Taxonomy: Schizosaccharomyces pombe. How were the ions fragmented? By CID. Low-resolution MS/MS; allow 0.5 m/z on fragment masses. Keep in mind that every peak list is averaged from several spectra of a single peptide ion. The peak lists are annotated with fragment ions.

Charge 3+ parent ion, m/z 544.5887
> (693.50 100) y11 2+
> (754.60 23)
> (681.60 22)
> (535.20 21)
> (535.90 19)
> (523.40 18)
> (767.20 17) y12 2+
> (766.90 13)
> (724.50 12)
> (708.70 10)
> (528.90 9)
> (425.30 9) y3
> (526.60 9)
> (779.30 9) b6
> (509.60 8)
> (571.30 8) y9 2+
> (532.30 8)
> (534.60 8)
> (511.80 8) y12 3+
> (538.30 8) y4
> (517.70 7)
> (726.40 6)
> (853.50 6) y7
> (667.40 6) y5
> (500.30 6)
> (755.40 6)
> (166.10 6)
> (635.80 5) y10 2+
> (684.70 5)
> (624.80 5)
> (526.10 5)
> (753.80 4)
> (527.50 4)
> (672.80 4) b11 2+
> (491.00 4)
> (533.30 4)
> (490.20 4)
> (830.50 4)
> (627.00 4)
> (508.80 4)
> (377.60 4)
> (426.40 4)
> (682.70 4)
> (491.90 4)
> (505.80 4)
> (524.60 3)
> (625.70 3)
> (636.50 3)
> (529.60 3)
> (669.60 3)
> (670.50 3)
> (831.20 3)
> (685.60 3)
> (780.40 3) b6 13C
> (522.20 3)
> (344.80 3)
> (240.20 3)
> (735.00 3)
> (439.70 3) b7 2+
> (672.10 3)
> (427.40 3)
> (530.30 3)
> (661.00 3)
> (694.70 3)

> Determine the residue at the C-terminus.
R, arginine.

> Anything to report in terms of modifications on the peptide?
Yes. To report: oxidation on M2 and carbamidomethylation on C5.

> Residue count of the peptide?
Length: 13 residues.

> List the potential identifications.
VM(+15.99)DEC(+57.02)QVSELHIR
Estimated confidence: 99%

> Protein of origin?
GPI transamidase component PIG-T homolog (gpi16, O94380), residues 77 to 89.

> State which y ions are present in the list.
y3, y4, y5, y7, y9, y10, y11 and y12.

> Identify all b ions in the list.
b6, b7 and b11.